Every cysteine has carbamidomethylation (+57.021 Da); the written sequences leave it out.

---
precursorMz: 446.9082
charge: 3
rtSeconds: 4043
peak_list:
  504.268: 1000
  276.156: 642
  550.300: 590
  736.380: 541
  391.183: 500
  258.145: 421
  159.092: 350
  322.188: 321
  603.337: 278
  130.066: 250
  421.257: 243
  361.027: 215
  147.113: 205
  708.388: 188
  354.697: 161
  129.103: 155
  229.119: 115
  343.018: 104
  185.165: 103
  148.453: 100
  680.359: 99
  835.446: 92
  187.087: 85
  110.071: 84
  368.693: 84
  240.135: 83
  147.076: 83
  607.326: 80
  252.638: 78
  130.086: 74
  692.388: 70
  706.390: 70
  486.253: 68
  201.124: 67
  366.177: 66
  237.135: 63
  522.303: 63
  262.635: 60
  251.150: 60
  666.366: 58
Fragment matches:
  504.27 y4
  276.16 y2
  550.30 b5
  736.38 b6
  391.18 y3
  258.15 y2-H2O
  159.09 imm. W
  322.19 b3
  603.34 y5
  421.26 b4
  147.11 y1
  708.39 a6
  129.10 y1-H2O
  229.12 int. VE
  835.45 b7
  110.07 imm. H
  368.69 b6 2+
  252.64 y4 2+
  130.09 y1-NH3
  486.25 y4-H2O
  201.12 int. VE-CO
  366.18 int. HVE
  237.14 int. HV
  522.30 a5
  251.15 int. LH
Peptide matches:
1) ALHVEWVIDEK (almost certain)
Mods: none | Molecular formula: C62H95N15O18 | Calculated monoisotopic mass: 1337.6980 Da | Error: +3.6 ppm | Intensity explained: 80% | Bonds covered: 8 of 10 | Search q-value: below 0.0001 | Residues the ladder does not order: A1-H3

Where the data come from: The protein sample was treated with trypsin for digestion. Peptides were fragmented with HCD and the spectra were recorded on Orbitrap Fusion Lumos.